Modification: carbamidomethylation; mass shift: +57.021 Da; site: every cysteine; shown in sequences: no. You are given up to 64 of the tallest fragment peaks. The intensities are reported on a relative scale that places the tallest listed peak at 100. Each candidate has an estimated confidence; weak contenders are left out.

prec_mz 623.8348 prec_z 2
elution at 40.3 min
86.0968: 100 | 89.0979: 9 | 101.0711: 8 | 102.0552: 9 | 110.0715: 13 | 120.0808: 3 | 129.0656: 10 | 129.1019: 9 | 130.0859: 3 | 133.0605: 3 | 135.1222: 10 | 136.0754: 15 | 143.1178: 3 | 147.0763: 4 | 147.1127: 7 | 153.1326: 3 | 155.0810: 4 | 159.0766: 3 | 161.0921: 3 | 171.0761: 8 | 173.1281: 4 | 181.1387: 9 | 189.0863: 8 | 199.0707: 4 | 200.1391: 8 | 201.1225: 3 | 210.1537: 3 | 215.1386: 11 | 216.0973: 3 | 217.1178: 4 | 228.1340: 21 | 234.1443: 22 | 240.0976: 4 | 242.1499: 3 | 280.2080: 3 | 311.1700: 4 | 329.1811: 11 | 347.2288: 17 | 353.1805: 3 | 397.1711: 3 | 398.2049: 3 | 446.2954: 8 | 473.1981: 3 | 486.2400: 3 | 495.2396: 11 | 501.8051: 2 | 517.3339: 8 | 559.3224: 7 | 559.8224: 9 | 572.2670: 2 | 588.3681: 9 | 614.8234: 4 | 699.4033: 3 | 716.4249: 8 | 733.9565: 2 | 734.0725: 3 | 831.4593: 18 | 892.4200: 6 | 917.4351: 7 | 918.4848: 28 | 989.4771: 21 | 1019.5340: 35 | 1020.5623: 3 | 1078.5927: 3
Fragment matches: y1 (147.1127), y2 (234.1443), y3 (347.2288), y4 (446.2954), y5 (517.3339), y6 (588.3681), y7 (716.4249), y8 (831.4593), y9 (918.4848), y10 (1019.5340), b3 (228.1340), b4 (329.1811), y1-H2O (129.1019), y1-NH3 (130.0859), y2-NH3 (217.1178), y7-NH3 (699.4033), b4-H2O (311.1700), b5-H2O (398.2049), a3 (200.1391), p-H2O²⁺ (614.8234), int TS-CO (161.0921), int TS-H2O (171.0761), int IS-CO (173.1281), int TS (189.0863), int IS (201.1225), int IT (215.1386), int AAV (242.1499), imm L/I (86.0968), imm Q (101.0711)
Top hit: GGITSDQAAVISK
Assignment confidence: 0.99
Mods: none
Elemental formula: C52H91N15O20
Source protein: COMM domain-containing protein 1 (COMMD1, Q8N668)
Location: 84-96
Residues the ladder does not order: G1-I3

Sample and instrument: The sample comes from Homo sapiens. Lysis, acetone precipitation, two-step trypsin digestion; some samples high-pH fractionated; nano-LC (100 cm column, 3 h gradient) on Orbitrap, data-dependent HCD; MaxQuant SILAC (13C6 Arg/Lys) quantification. For these spectra the fragmentation method was HCD.